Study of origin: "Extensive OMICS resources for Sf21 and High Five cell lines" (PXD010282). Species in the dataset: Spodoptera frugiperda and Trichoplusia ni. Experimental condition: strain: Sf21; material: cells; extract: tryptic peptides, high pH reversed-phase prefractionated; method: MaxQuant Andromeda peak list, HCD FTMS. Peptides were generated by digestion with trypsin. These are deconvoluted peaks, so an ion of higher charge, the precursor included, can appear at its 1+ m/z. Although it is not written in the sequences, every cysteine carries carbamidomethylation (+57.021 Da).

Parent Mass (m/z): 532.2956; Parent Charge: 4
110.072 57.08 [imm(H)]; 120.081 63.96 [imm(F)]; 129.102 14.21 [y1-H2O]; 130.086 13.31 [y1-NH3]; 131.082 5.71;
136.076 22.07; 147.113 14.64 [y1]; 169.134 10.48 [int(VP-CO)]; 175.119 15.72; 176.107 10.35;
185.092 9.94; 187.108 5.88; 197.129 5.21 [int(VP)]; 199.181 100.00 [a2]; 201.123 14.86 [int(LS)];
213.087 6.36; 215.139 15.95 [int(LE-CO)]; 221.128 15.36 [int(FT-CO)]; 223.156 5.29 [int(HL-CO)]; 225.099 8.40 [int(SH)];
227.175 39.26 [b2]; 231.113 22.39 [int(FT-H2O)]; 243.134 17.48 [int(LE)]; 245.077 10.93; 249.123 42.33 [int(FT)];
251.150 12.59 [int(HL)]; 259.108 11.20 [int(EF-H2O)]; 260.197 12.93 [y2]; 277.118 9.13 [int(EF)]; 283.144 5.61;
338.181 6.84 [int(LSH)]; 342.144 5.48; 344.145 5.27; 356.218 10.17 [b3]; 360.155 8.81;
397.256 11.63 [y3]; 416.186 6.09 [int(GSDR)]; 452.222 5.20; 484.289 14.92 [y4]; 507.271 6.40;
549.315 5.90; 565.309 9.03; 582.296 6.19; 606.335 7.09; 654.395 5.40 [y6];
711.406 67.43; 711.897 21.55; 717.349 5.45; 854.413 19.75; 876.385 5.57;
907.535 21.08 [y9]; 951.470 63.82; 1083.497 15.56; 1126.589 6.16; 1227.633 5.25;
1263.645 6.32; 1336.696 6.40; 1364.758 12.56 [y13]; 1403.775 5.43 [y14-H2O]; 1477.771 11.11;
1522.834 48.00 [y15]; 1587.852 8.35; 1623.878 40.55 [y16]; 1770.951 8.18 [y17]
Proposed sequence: LLEFTTGSDRVPVGGLSHLK
Estimated probability: 99%
Modifications: none | Molecular formula: C95H156N26O29 | Monoisotopic mass: 2125.1532 Da | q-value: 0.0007